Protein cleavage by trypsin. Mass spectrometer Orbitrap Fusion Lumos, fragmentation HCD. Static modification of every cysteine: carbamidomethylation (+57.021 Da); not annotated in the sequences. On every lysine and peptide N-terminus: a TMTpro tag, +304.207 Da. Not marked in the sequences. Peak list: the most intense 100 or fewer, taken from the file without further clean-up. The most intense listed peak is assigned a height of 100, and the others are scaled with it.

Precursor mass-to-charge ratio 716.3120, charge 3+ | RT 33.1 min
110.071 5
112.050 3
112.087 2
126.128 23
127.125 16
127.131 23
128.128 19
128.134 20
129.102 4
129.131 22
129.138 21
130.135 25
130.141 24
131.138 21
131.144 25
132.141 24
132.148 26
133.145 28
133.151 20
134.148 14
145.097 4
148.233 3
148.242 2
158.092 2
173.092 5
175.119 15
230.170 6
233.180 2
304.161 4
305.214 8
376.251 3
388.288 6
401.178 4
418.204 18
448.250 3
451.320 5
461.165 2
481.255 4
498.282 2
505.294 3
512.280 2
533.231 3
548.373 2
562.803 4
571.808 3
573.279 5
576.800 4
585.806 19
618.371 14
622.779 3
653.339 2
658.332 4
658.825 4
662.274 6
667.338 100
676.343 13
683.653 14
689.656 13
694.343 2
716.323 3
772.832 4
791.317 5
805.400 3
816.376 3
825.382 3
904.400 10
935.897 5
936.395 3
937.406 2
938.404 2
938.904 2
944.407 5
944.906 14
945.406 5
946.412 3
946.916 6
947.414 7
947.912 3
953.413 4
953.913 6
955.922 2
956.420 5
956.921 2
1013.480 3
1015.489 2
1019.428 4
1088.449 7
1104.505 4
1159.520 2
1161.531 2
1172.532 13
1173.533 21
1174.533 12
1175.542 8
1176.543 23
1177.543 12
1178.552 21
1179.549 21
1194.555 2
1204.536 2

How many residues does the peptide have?
Number of residues: 15.

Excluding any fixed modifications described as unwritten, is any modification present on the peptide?
Yes, the peptide carries phosphorylation on S7.

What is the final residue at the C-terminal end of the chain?
Residue: arginine (R).

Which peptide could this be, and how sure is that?
  AENGERS(ph)DLEEDNER (confidence 99%)

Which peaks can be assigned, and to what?
175.12: y1 +R; 304.16: y2 +E; 418.20: y3 +N; 533.23: y4 +D; 662.27: y5 +E; 791.32: y6 +E; 904.40: y7 +L; 1019.43: y8 +D; 376.25: b1 +A; 505.29: b2 +E; 805.40: b5 +NGE; 481.26: b6^2 +R; 158.09: y1-NH3; 401.18: y3-NH3; 1088.45: y9-H3PO4; 622.78: y10-H3PO4^2; 772.83: y13-H3PO4^2; 573.28: b8-H3PO4^2; 694.34: b10-H3PO4^2; 816.38: b12-H3PO4^2; 683.65: precursor-H3PO4^3; 112.09: imm. R-NH3; 305.21: intact tag; 126.13: reporter; 127.13: reporter; 127.13: reporter; 128.13: reporter; 128.13: reporter; 129.13: reporter; 129.14: reporter; 130.14: reporter; 130.14: reporter; 131.14: reporter; 131.14: reporter; 132.14: reporter; 132.15: reporter; 133.15: reporter; 133.15: reporter; 134.15: reporter

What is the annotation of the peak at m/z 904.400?
m/z 904.400 is assigned as y7, that is, the last 7 residues (LEEDNER), charge 1+.

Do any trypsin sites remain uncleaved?
Cleavage did not occur after R6; the total is 1.

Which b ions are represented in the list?
b1, b2, b5 and b6.

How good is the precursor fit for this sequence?
Expected m/z 716.3118; deviation +0.2 ppm.